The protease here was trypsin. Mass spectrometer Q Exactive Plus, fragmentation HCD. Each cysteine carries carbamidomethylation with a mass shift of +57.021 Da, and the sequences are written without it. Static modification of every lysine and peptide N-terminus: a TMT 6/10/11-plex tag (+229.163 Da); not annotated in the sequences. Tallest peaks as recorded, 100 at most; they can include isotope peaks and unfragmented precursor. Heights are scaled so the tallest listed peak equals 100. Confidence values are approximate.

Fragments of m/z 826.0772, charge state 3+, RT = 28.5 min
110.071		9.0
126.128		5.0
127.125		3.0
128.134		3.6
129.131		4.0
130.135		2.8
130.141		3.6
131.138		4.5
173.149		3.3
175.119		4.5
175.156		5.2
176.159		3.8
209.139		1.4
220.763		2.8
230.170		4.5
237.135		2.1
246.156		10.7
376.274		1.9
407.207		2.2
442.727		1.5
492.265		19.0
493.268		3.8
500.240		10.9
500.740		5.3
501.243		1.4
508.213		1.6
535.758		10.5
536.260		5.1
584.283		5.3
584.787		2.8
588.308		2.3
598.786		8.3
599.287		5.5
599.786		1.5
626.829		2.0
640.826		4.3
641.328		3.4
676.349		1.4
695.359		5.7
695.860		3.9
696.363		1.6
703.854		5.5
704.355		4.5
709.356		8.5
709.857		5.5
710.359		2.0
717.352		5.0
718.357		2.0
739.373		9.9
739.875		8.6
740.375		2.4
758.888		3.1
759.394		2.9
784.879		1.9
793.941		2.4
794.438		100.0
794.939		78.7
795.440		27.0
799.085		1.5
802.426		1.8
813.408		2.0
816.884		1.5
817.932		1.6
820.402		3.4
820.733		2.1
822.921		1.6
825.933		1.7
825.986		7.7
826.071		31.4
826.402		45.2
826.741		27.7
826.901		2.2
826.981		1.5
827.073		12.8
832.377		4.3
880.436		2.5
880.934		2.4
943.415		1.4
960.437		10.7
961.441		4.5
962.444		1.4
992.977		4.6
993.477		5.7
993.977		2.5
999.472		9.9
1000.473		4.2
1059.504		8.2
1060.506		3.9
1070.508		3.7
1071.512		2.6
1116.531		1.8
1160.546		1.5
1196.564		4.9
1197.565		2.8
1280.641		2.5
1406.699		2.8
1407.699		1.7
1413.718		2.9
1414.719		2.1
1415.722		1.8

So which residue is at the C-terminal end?
Arginine, i.e. R.

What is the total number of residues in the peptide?
Residue count: 21.

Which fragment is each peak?
175.119 y1+ +R, 246.156 y2+ +A, 588.308 y6+, 717.352 y7+ +E, 832.377 y8+ +D, 960.437 y9+ +Q, 1059.504 y10+ +V, 1196.564 y11+ +H, 598.786 y11++, 1406.699 y13+ +PL, 703.854 y13++, 739.373 y14++ +A, 992.977 y19++, 492.265 b2+ +FD, 676.349 b4+ +PS, 813.408 b5+ +H, 407.207 b5++, 442.727 b6++ +A, 999.472 b7+ +D, 500.240 b7++, 1070.508 b8+ +A, 535.758 b8++, 584.283 b9++ +P, 1280.641 b10+ +L, 640.826 b10++, 709.356 b11++ +H, 758.888 b12++ +V, 822.921 b13++ +Q, 880.436 b14++ +D, 943.415 y9-NH3+, 820.402 p-NH3+++, 826.071 p+++, 209.139 int. HV-CO, 237.135 int. HV, 508.213 int. PSHAD, 110.071 Imm-H, 230.170 cleaved tag, 126.128 tag reporter, 127.125 tag reporter, 128.134 tag reporter, 129.131 tag reporter, 130.135 tag reporter, 130.141 tag reporter, 131.138 tag reporter, 493.268 b2+ isotope, 500.740 b7++ isotope, 501.243 b7++ 2nd isotope, 536.260 b8++ isotope, 584.787 b9++ isotope, 599.287 y11++ isotope, 599.786 y11++ 2nd isotope, 641.328 b10++ isotope, 704.355 y13++ isotope, 709.857 b11++ isotope, 710.359 b11++ 2nd isotope, 718.357 y7+ isotope, 739.875 y14++ isotope, 740.375 y14++ 2nd isotope, 759.394 b12++ isotope, 820.733 p-NH3+++ isotope, 826.402 p+++ isotope, 826.741 p+++ 2nd isotope, 827.073 p+++ 3rd isotope, 880.934 b14++ isotope, 961.441 y9+ isotope, 962.444 y9+ 2nd isotope, 993.477 y19++ isotope, 993.977 y19++ 2nd isotope, 1000.473 b7+ isotope, 1060.506 y10+ isotope, 1071.512 b8+ isotope, 1197.565 y11+ isotope, 1407.699 y13+ isotope

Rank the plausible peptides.
FDPSHADAPLHVQDEAAAEAR
How sure: confident, 99%

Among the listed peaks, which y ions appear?
y1, y2, y6, y7, y8, y9, y10, y11, y13, y14 and y19.